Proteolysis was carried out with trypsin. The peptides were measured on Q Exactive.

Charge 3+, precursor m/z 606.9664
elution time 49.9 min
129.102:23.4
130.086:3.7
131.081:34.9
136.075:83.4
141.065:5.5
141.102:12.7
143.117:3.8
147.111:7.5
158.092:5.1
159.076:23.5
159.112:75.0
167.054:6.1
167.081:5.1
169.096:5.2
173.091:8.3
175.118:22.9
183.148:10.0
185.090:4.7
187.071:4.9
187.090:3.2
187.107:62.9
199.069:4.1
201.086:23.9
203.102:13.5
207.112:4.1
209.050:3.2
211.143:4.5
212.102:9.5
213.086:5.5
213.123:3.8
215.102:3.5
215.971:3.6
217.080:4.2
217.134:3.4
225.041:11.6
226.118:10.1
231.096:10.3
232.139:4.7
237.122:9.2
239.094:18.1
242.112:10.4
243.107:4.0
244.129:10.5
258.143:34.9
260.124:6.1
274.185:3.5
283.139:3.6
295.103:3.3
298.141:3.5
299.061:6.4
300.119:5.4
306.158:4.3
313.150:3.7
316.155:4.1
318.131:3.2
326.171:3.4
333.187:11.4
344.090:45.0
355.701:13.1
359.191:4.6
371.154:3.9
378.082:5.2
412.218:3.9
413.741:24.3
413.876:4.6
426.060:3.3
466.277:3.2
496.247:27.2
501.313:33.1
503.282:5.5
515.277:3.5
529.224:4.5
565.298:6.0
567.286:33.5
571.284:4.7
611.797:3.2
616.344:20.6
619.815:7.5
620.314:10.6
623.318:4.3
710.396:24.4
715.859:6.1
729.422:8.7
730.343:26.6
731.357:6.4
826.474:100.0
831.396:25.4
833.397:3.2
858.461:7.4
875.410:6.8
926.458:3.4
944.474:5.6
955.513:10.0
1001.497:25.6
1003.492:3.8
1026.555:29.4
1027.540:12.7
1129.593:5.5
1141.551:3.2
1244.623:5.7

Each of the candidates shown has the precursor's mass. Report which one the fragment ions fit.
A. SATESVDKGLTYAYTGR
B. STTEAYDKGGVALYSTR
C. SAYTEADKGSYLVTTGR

Best fit: A
b and y ions that find a matching peak: 16 for A, 3 for B and 4 for C.

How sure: 99%
What each peak is: a2 131.081, imm. Y 136.075, b2-H2O 141.065, y1-NH3 158.092, b2 159.076, y1 175.118, y2 232.139, b3-H2O 242.112, b3 260.124, TES-H2O internal 300.119, y3-NH3 316.155, TES internal 318.131, y3 333.187, b4-H2O 371.154, y4 496.247, y10++ 565.298, y5 567.286, y13++ 715.859, y6 730.343, y7 831.396, b9 875.410, y8-H2O 926.458, y8 944.474, y9 1001.497, y10 1129.593, y11 1244.623
Probably co-isolated: SVAEPLDGGLVR (2+), giving b2 187.107, b3 258.143, y2 274.185, y5 501.313, y7 729.422, y8 826.474, y9 955.513, y10 1026.555